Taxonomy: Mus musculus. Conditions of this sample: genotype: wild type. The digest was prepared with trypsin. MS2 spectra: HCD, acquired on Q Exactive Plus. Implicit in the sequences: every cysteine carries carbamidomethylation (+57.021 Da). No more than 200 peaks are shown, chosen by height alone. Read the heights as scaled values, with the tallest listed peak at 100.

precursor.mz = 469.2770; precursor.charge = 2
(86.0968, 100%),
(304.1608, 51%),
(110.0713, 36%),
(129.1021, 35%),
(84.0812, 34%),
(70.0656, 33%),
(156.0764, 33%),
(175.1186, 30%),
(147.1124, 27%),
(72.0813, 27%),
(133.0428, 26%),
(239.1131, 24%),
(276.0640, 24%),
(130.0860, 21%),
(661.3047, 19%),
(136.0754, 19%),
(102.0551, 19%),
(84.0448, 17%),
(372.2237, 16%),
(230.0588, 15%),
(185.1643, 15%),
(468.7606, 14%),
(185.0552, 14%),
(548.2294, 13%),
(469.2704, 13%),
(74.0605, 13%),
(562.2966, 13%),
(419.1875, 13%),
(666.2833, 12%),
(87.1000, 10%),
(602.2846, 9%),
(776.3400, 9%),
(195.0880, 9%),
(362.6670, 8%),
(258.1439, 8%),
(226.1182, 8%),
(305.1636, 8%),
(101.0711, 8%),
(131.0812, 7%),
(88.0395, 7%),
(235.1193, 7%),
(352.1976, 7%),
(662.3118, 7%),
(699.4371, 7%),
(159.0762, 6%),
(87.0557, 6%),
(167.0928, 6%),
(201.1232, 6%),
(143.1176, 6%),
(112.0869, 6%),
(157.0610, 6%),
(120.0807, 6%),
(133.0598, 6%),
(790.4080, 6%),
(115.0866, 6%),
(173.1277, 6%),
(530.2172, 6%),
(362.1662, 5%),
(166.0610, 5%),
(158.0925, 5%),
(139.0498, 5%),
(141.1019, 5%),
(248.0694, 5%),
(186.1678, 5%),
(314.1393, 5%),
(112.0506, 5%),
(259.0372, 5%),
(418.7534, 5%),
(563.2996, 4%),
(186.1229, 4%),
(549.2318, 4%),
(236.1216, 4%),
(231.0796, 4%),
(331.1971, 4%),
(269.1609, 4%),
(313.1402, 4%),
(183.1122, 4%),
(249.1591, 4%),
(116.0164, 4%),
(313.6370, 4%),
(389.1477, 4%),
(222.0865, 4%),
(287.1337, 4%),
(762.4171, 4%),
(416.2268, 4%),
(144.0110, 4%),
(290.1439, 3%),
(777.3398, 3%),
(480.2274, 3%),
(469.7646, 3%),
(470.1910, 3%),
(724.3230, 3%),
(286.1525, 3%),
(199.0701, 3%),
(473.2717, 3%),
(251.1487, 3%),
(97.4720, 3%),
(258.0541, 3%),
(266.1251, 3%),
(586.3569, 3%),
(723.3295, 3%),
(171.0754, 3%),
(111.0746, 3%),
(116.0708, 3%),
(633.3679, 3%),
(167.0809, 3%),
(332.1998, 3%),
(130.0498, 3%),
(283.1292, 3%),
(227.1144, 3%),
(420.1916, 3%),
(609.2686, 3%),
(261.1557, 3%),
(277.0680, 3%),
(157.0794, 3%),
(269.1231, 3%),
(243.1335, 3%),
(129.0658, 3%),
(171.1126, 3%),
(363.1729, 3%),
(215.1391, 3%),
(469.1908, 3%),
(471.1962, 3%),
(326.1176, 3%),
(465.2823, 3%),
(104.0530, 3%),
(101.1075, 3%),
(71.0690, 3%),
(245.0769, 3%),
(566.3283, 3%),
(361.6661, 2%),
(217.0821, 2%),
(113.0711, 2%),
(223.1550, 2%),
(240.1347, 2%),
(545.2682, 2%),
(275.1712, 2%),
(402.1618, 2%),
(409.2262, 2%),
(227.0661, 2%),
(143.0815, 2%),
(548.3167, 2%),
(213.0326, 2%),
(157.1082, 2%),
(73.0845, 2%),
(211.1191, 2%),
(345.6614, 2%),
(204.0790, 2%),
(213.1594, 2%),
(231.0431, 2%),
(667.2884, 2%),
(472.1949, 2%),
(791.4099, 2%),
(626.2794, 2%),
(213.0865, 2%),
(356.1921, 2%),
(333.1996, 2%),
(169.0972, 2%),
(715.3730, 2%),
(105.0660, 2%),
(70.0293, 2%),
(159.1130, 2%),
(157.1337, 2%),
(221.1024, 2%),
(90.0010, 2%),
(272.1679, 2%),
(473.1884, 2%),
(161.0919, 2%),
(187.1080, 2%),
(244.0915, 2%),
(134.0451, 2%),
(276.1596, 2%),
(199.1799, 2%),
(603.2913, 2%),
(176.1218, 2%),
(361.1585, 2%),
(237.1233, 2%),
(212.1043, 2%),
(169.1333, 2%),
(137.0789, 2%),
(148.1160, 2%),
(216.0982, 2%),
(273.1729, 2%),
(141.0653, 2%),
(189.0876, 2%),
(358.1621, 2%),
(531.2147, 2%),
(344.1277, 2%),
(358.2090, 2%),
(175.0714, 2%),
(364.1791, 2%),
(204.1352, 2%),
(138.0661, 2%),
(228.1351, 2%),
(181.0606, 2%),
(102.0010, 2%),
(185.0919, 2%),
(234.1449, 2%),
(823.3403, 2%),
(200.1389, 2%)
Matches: {"THILTPQK": 0.85}
Mods: none; Intensity explained: 33%; Backbone bonds with an ion: 7 of 7; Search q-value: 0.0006; From protein: Syntaxin-binding protein 1 (Stxbp1, O08599); Residues: 570-577; Protein's organism: Mus musculus; Observed mass: 936.539 Da; Specificity: one end was not made by the enzyme
Identified fragments:
86.10 → imm L/I
110.07 → imm H
129.10 → y1-H2O
84.08 → imm K-NH3
70.07 → imm P
147.11 → y1
239.11 → b2
130.09 → y1-NH3
84.04 → imm Q-NH3
372.22 → y3
74.06 → a1
87.10 → imm L/I 13C
258.14 → y2-NH3
101.07 → imm Q
352.20 → b3
699.44 → y6
418.75 → y7^2
473.27 → y4
586.36 → y5
111.07 → imm H 13C
465.28 → b4
101.11 → imm K
71.07 → imm P 13C
566.33 → b5
275.17 → y2
548.32 → b5-H2O
211.12 → a2
221.10 → b2-H2O
148.12 → y1 13C
228.14 → y4-H2O^2